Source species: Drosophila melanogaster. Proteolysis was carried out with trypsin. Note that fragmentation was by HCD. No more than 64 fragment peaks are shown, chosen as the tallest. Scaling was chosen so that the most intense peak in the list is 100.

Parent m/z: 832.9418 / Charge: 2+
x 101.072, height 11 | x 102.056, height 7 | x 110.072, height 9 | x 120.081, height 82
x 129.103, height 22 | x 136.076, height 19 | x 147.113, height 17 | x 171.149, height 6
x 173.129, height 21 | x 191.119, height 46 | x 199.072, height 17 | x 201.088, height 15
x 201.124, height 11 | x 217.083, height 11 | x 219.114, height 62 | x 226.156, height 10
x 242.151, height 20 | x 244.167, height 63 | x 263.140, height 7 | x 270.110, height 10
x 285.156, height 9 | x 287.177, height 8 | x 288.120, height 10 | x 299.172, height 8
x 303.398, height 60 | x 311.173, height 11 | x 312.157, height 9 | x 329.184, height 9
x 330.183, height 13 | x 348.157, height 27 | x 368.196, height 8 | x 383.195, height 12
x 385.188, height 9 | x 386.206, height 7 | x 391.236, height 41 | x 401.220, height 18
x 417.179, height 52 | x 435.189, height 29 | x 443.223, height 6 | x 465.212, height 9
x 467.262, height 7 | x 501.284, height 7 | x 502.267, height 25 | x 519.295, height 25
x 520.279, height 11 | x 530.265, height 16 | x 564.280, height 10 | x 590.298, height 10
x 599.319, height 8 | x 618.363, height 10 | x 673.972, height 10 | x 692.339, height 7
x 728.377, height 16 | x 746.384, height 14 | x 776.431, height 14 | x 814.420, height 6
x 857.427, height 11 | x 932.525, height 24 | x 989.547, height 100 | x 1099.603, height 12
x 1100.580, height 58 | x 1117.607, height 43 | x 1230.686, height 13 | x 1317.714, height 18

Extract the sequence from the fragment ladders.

The 2+ precursor at m/z 832.9418 corresponds to a neutral mass of 1663.869 Da.

y series, C-terminal residue first, counted from water plus a proton (19.018):
y1 147.113: +128.095 = K
y2 244.167: +97.054 = P
y3 391.236: +147.069 = F
y4 519.295: +128.059 = Q
y5 618.363: +99.068 = V
y7 776.431: +158.068 = a mass that would fit A + S, or G + T
y? 932.525: +156.094 = a mass that would fit R, or G + V
y? 989.547: +57.022 = G
y? 1117.607: +128.060 = Q
y? 1230.686: +113.079 = L/I
y? 1317.714: +87.028 = S
Gap from the last y ion to MH+: 347.16 = a gap, not read here

The b ladder begins at 1.007 (a proton) and is read from the N-terminus:
b2 219.114: +218.107 = a mass that would fit A + F
b3 348.157: +129.043 = E
b4 435.189: +87.032 = S

So far the sequence reads (218.107 Da)ESLQG(156.094 Da)(158.068 Da)VQFPK, with masses in place of the unread parts. Mass does not tell L from I, so L stands for either.

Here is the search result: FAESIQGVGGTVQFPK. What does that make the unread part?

218.107 Da is FA, whose residues add up to 218.106.
156.094 Da is VG, whose residues add up to 156.090.
158.068 Da is GT, whose residues add up to 158.069.
Its calculated mass is 1663.857 Da, and the precursor gives 1663.869.

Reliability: confident, 99%
Assignments:
101.072 Imm-Q
102.056 Imm-E
120.081 Imm-F
129.103 y(1)-18
147.113 y(1)
173.129 internal SI-28
191.119 a(2)
199.072 internal ES-18
201.088 internal AE
201.124 internal SI
217.083 internal ES
219.114 b(2)
226.156 y(2)-18
242.151 internal IQ
244.167 y(2)
270.110 internal AES-18
285.156 internal QGV
288.120 internal AES
299.172 internal IQG
311.173 internal SIQ-18
329.184 internal SIQ
348.157 b(3)
386.206 internal SIQG
391.236 y(3)
417.179 b(4)-18
435.189 b(4)
501.284 y(4)-18
502.267 y(4)-17
519.295 y(4)
530.265 b(5)-18
618.363 y(5)
776.431 y(7)
814.420 b(8)-18
932.525 y(9)
989.547 y(10)
1099.603 y(11)-18
1100.580 y(11)-17
1117.607 y(11)
1230.686 y(12)
1317.714 y(13)